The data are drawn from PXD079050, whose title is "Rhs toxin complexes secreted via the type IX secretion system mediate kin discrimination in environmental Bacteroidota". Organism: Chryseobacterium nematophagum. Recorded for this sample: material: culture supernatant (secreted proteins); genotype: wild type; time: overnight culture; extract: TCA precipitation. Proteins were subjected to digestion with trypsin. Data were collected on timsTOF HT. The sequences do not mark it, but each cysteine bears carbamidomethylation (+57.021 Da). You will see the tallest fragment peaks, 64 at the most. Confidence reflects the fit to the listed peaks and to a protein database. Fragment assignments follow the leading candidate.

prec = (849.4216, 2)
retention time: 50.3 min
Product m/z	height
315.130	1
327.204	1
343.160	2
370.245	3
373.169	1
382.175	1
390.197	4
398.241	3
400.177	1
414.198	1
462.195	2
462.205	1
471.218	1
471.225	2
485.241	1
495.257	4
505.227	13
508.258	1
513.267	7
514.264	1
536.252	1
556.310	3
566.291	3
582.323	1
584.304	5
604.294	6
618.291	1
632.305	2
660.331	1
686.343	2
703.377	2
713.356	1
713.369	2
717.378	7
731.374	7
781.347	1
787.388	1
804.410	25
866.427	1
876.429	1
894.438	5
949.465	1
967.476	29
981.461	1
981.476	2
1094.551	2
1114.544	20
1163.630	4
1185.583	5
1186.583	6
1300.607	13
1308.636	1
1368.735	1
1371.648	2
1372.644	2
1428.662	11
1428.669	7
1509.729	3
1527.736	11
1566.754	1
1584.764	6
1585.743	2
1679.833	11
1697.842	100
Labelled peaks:
| m/z | ion |
|---|---|
| 390.197 | y3 |
| 505.227 | y4 |
| 604.294 | y5 |
| 717.378 | y6 |
| 804.410 | y7 |
| 967.476 | y8 |
| 1114.544 | y9 |
| 1185.583 | y10 |
| 1300.607 | y11 |
| 1371.648 | y12 |
| 1428.662 | y13 |
| 1527.736 | y14 |
| 1584.764 | y15 |
| 327.204 | b4 |
| 398.241 | b5 |
| 513.267 | b6 |
| 584.304 | b7 |
| 731.374 | b8 |
| 894.438 | b9 |
| 981.461 | b10 |
| 1094.551 | b11 |
| 1308.636 | b13 |
| 373.169 | y3-NH3 |
| 787.388 | y7-NH3 |
| 949.465 | y8-H2O |
| 1509.729 | y14-H2O |
| 1566.754 | y15-H2O |
| 495.257 | b6-H2O |
| 566.291 | b7-H2O |
| 713.356 | b8-H2O |
| 876.429 | b9-H2O |
| 370.245 | a5 |
| 556.310 | a7 |
| 703.377 | a8 |
| 1697.842 | precursor |
| 315.130 | int GADA |
| 343.160 | int VGAD |
| 382.175 | int AFY |
| 1186.583 | y10 iso1 |
| 1372.644 | y12 iso1 |
Rank 1: LGVGADAFYSLVDNEK
Reliability: 0.99
Theoretical neutral mass: 1696.8308 Da; Intensity explained: 86%; Bond coverage: 13 of 15; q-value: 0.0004; Protein: T9SS C-terminal target domain-containing protein (D1632_04965, A0A3M7LFJ5); Precursor neutral mass: 1696.829 Da; Cleavage: one end was not made by the enzyme; Order not shown by the fragments: N14-K16